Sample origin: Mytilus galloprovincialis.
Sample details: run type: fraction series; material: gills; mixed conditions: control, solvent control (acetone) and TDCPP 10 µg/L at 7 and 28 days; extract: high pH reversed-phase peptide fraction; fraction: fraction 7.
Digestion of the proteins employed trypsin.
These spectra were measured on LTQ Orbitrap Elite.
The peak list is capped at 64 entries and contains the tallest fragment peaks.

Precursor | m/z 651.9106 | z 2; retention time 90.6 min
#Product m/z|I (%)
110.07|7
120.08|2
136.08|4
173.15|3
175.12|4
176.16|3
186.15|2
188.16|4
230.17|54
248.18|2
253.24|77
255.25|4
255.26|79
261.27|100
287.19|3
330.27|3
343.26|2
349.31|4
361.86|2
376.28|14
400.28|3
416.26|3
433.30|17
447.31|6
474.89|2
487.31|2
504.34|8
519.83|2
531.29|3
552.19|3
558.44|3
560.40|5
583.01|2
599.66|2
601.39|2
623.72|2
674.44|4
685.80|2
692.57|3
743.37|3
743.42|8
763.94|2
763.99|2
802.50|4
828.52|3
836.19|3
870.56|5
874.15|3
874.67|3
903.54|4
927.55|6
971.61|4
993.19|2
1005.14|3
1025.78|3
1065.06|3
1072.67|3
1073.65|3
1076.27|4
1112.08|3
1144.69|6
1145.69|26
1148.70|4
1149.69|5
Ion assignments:
intact tag: 230.17
b1: 287.19
y1: 376.28
b2: 400.28
y2: 447.31
y3: 560.40
y4: 674.44
b6: 743.42
y6: 802.50
y7: 903.54
b8: 927.55
Peptide: [TMT6plex]-GLTGANIAK[TMT6plex]
Match confidence: good, 90%
Mods: a TMT 6/10/11-plex tag on the N-terminus and a TMT 6/10/11-plex tag on K9; Elemental formula: C52[13C]8H105N13[15N]2O16; Calculated monoisotopic mass: 1301.8073 Da; Error: -0.5 ppm; Explained intensity: 19%; Cleavages seen: 7 of 8; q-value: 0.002; From protein: U4/U6.U5 tri-snRNP-associated protein 1 (MGAL_10B074429, A0A8B6HLF4); Taxon: Mytilus galloprovincialis; Measured neutral mass: 1301.807 Da; Residues whose order the peaks leave open: G4-A5